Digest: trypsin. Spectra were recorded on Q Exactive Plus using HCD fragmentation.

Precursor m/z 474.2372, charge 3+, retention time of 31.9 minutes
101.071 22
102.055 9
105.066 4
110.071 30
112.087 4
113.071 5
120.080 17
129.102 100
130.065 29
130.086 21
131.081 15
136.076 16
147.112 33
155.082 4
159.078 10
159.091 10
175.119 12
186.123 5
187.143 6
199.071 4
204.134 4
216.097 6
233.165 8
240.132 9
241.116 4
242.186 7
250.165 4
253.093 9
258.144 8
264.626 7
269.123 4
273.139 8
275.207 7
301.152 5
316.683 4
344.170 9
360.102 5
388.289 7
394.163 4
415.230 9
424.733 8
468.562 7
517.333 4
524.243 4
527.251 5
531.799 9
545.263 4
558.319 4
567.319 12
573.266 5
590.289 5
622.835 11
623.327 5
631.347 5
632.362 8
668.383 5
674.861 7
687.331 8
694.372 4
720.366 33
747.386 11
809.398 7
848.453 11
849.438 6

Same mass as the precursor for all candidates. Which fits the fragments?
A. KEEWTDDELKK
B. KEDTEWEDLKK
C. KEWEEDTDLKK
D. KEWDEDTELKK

Select A (KEEWTDDELKK).

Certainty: 99%
Identified fragments: 147.112 (y1); 275.207 (y2); 388.289 (y3); 517.333 (y4); 632.362 (y5); 316.683 (y5++); 747.386 (y6); 258.144 (b2); 573.266 (b4); 129.102 (y1-H2O); 130.086 (y1-NH3); 250.165 (y4-H2O++); 240.132 (b2-H2O); 241.116 (b2-NH3); 468.562 (precursor-NH3+++); 360.102 (DDE internal); 102.055 (E immonium); 159.091 (W immonium)